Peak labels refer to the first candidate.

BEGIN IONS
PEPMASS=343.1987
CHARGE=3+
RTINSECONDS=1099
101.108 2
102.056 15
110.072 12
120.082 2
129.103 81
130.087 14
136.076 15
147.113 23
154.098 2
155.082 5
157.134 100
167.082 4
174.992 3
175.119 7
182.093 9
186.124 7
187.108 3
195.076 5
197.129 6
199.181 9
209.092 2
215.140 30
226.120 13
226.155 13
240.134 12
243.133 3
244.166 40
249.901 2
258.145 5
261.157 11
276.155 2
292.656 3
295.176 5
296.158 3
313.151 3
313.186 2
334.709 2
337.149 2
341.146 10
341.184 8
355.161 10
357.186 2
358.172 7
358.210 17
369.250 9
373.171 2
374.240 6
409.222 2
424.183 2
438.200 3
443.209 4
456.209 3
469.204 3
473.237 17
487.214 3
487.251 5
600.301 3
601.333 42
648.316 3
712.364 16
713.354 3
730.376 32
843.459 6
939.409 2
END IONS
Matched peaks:
ion	m/z
y(1) +K	147.113
y(2) +P	244.166
y(3) +N	358.210
y(4) +D	473.237
y(5) +K	601.333
y(6) +E	730.376
y(7) +L	843.459
y(1)-H2O	129.103
y(1)-NH3	130.087
y(2)-H2O	226.155
y(3)-NH3	341.184
y(4)-NH3	456.209
y(5)-NH3^2	292.656
y(6)-H2O	712.364
y(6)-NH3	713.354
a(2)	157.134
int LE-CO	215.140
int EK-H2O	240.134
int LE	243.133
int EK	258.145
int EKD-H2O	355.161
int KDN	358.172
int EKD	373.171
int EKDN	487.214
imm(K)	101.108
imm(E)	102.056
Matches:
#1 AILEKDNPK - 99%
Modified residues: none
Bonds covered: 7 of 8

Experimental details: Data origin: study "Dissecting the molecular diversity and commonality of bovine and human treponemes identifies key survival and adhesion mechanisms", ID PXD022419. Recorded for this sample: material: cell pellet. enzyme=trypsin. MS/MS acquired on Q Exactive.